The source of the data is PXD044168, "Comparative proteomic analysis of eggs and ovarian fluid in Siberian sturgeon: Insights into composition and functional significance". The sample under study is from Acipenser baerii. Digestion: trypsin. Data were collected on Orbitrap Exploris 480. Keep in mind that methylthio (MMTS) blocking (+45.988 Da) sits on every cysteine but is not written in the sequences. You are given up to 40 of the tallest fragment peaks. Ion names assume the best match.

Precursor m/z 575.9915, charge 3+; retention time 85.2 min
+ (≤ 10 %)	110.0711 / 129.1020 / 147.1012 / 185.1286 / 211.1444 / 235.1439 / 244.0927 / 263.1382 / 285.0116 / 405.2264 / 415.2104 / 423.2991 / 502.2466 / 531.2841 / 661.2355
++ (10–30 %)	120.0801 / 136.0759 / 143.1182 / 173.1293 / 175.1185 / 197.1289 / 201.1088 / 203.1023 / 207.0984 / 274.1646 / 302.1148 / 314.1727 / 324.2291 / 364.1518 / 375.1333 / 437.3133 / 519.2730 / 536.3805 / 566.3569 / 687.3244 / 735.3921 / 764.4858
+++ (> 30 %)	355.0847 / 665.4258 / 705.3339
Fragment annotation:
ion	m/z
y1	175.1185
b2	197.1289
internal PL	211.1444
internal PLL	324.2291
y3	405.2264
b4	423.2991
internal PLLL	437.3133
y4-NH3	502.2466
y4	519.2730
y10++	531.2841
b5	536.3805
internal PLLLE	566.3569
b6	665.4258
y6-H2O	687.3244
y6	705.3339
b7	764.4858
Sequence: VPLLLEVSGLEGNMVR
Confidence: 99%
Modifications: none
Formula: C76H132N20O23S
Monoisotopic mass: 1724.9495 Da
Explained intensity: 51%
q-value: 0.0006
From protein: Neutral alpha-glucosidase AB (GANAB, A0AAD8CQL2)
Precursor neutral mass: 1724.953 Da